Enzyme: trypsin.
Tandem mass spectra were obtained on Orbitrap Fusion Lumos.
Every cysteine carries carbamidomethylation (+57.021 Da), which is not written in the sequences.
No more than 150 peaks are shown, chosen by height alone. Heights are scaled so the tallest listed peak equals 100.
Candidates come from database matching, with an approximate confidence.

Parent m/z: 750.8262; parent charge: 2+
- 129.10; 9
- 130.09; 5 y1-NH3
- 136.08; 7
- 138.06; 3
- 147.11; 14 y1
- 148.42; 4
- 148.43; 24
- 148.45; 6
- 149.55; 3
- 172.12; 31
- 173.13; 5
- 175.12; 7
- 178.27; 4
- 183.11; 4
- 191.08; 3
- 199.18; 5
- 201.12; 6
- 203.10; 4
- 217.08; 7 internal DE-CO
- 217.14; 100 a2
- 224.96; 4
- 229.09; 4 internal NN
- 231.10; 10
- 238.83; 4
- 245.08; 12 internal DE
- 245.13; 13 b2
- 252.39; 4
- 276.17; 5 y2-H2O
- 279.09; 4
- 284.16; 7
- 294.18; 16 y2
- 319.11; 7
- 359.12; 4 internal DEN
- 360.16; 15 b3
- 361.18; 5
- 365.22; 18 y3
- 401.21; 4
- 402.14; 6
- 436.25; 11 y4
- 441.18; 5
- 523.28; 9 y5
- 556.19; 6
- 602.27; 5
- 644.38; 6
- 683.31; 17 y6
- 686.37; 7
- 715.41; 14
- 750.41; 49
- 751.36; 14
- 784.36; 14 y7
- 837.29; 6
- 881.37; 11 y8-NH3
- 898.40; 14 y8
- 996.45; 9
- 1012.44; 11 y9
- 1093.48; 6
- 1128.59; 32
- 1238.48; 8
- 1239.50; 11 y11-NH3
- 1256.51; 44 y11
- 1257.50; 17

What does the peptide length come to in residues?
13 residues in total.

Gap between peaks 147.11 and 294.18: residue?
The step is 147.07; phenylalanine (F) has residue mass 147.07 and matches it.

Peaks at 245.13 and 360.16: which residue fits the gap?
They sit 115.03 apart, and that matches aspartate (D) (residue mass 115.03).

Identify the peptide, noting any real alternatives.
- MIDENNTCSAAFK, probability 0.99

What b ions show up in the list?
b2 and b3.

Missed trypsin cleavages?
Missed cleavages: none.

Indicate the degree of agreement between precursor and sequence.
The m/z should be 750.8265 in theory, so the error is -0.4 ppm.